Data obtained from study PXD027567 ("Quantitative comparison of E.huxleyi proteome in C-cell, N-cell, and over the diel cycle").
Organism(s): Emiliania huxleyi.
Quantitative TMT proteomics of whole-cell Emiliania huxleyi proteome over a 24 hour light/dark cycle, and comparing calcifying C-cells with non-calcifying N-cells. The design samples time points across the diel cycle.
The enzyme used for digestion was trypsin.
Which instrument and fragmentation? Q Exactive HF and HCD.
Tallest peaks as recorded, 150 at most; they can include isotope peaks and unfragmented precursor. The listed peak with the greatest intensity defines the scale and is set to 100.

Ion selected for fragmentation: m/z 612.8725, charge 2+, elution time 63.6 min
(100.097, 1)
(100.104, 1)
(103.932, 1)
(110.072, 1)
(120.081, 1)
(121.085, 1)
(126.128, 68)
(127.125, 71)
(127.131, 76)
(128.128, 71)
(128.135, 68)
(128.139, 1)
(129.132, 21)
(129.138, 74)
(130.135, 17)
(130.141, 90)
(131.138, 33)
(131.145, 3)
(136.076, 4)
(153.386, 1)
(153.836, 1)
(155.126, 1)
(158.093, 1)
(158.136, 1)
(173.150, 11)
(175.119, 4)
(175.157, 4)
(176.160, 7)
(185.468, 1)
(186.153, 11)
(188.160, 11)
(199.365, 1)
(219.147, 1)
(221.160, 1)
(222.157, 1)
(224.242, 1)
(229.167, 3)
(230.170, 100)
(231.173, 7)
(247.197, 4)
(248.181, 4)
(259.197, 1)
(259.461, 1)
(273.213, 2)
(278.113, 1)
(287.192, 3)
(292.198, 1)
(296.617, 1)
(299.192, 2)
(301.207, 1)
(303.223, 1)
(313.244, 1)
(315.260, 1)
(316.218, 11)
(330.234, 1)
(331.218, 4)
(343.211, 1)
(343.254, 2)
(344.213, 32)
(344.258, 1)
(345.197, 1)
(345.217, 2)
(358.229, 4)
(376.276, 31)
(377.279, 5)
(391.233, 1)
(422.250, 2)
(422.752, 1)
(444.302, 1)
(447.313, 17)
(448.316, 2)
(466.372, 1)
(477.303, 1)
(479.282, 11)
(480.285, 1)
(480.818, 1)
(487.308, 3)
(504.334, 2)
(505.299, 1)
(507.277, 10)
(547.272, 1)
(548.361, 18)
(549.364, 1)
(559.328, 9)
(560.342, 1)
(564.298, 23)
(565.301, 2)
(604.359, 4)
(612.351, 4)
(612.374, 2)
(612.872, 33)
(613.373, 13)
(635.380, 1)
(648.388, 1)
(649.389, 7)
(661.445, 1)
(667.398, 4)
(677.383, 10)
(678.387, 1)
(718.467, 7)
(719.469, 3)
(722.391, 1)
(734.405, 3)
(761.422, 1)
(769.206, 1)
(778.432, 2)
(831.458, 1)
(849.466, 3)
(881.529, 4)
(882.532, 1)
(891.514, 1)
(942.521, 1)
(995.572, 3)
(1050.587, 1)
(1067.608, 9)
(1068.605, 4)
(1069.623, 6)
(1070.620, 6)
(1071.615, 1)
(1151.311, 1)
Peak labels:
376.276 y1 +K(+229.16)
447.313 y2 +A
548.361 y3 +T
661.445 y4 +I
718.467 y5 +G
881.529 y6 +Y
344.213 b1 +(+229.16)-N
507.277 b2 +Y
564.298 b3 +G
677.383 b4 +I
778.432 b5 +T
849.466 b6 +A
547.272 b3-NH3
831.458 b6-H2O
316.218 a1
479.282 a2
649.389 a4
604.359 precursor-NH3^2+
612.872 precursor^2+
136.076 imm. Y
230.170 intact tag
126.128 reporter
127.125 reporter
127.131 reporter
128.128 reporter
128.135 reporter
128.139 reporter
129.132 reporter
129.138 reporter
130.135 reporter
130.141 reporter
131.138 reporter
131.145 reporter
231.173 intact tag iso1
345.217 b1 iso1
377.279 y1 iso1
448.316 y2 iso1
480.285 a2 iso1
549.364 y3 iso1
565.301 b3 iso1
613.373 precursor^2+ iso1
678.387 b4 iso1
719.469 y5 iso1
882.532 y6 iso1
Candidate sequences:
* (+229.16)-NYGITAK(+229.16) | 99%
Molecular formula: C50[13C]8H95N11[15N]2O15
Precursor error: +2.0 ppm
Intensity explained: 85%
Observed mass: 1223.730 Da
Stretches of unproven order: none